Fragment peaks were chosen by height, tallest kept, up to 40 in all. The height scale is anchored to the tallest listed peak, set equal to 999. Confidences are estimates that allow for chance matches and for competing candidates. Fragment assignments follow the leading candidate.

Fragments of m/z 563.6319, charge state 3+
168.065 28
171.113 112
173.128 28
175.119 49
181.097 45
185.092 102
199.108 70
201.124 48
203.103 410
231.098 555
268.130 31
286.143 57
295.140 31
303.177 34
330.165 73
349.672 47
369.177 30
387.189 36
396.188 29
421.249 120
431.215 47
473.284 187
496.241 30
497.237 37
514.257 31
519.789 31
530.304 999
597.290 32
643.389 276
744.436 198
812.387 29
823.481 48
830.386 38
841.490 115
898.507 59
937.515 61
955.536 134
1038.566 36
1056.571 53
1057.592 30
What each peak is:
175.119,y1 +R
303.177,y2 +Q
473.284,y4 +GL
530.304,y5 +G
643.389,y6 +I
744.436,y7 +T
841.490,y8 +P
421.249,y8 2+
898.507,y9 +G
955.536,y10 +G
1056.571,y11 +T
231.098,b2 +TE
330.165,b3 +V
431.215,b4 +T
823.481,y8-H2O
937.515,y10-H2O
1038.566,y11-H2O
519.789,y11-H2O 2+
514.257,b5-H2O
830.386,b9-H2O
203.103,a2
171.113,internal IG
173.128,internal VT-CO
181.097,internal PT-H2O
199.108,internal PT
201.124,internal VT
Best hit: TEVTTTTGGPTIGGLQR (0.99)
Mods: none; Monoisotopic mass: 1687.8741 Da; Precursor error: -0.1 ppm; Bond coverage: 13 of 16; Taxon: Ramazzottius varieornatus; Precursor neutral mass: 1687.874 Da; Residues the ladder does not order: T1-E2, G14-L15

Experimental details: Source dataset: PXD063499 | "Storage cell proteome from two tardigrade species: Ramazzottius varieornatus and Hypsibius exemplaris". The study's record names Ramazzottius varieornatus and Hypsibius exemplaris. Sample details: material: storage cells; treatment: starved 48 h. Protease used: trypsin. Fragmentation was carried out by HCD, with Orbitrap Exploris 480 as the instrument.